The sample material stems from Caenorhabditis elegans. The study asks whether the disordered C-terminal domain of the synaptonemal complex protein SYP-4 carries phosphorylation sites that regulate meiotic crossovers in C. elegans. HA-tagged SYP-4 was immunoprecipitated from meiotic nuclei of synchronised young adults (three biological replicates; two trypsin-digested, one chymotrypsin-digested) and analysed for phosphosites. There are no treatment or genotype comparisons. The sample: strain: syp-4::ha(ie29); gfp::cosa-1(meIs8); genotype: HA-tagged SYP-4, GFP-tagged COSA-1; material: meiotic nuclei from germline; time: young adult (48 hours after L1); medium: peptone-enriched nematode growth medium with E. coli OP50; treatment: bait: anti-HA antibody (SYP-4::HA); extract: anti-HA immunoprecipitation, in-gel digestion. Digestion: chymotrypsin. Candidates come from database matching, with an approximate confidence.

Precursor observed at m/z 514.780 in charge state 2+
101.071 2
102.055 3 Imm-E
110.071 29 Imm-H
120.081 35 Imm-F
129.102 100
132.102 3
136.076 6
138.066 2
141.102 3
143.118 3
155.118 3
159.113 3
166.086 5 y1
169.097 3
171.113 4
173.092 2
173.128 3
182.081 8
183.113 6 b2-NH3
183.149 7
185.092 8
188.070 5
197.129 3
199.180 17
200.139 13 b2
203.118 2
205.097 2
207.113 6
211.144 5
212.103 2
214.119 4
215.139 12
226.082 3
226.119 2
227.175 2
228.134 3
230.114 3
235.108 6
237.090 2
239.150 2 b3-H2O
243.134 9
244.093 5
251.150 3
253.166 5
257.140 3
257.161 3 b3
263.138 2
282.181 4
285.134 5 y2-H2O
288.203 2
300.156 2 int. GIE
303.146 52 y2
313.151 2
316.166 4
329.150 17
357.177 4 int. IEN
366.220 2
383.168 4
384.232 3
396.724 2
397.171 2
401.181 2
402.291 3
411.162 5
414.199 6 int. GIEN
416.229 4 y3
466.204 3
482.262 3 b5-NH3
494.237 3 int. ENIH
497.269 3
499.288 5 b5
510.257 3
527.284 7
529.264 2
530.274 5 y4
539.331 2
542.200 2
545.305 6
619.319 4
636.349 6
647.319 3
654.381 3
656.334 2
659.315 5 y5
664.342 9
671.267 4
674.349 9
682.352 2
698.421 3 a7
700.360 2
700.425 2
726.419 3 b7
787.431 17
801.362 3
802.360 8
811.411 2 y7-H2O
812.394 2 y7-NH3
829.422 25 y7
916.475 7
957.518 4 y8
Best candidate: AKGIENIHF, probability 99%
PTMs: none; Molecular formula: C47H73N13O13; Theoretical neutral mass: 1027.5451 Da; Matched intensity: 35%; Cleavages seen: 8 of 8; Stretches of unproven order: none